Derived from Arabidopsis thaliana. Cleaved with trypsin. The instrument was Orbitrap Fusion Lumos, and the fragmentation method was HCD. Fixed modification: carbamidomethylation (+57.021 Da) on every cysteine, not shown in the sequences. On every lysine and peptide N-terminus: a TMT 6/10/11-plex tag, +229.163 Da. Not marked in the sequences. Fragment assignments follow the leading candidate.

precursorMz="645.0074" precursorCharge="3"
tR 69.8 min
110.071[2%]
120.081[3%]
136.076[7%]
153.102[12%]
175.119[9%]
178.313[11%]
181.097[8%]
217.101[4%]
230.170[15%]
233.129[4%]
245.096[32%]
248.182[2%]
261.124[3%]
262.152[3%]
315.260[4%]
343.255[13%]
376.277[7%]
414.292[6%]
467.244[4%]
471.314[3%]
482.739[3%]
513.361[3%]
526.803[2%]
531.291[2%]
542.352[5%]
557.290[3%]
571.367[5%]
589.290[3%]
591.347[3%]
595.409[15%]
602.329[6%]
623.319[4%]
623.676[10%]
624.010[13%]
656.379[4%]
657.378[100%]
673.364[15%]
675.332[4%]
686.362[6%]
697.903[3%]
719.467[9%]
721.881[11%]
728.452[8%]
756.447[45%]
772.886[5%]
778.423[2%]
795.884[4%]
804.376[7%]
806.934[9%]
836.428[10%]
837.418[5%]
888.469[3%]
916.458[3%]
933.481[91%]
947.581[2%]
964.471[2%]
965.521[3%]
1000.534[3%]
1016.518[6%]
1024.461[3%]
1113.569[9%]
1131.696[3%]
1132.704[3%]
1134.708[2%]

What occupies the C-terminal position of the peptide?
R (arginine).

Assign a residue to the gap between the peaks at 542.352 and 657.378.
The gap comes to 115.026. The residue that fits is aspartate (D), residue mass 115.027.

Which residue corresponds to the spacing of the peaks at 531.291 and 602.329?
The separation is 71.038, consistent with alanine (A) at residue mass 71.037.

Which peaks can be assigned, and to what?
136.076 = imm(Y), 175.119 = y(1), 217.101 = PM[Oxidation]-CO internal, 230.170 = whole tag, 233.129 = PY-CO internal, 245.096 = PM[Oxidation] internal, 261.124 = PY internal, 315.260 = a(1), 343.255 = b(1), 414.292 = b(2), 467.244 = y(8)++, 471.314 = b(3), 531.291 = y(4), 542.352 = b(4), 557.290 = y(10)-CH4SO++, 589.290 = y(10)++, 602.329 = y(5), 623.676 = p-CH4SO+++, 624.010 = p-CH4SO+++ iso1, 657.378 = b(5), 673.364 = y(6), 728.452 = a(6), 756.447 = b(6), 795.884 = y(15)++, 836.428 = y(7), 916.458 = y(8)-NH3, 933.481 = y(8), 1000.534 = b(8), 1016.518 = y(9)-CH4SO, 1113.569 = y(10)-CH4SO

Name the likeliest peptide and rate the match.
IAGADVPM[Oxidation]PYAANLER
Reliability: very strong, 99%
Other contenders: none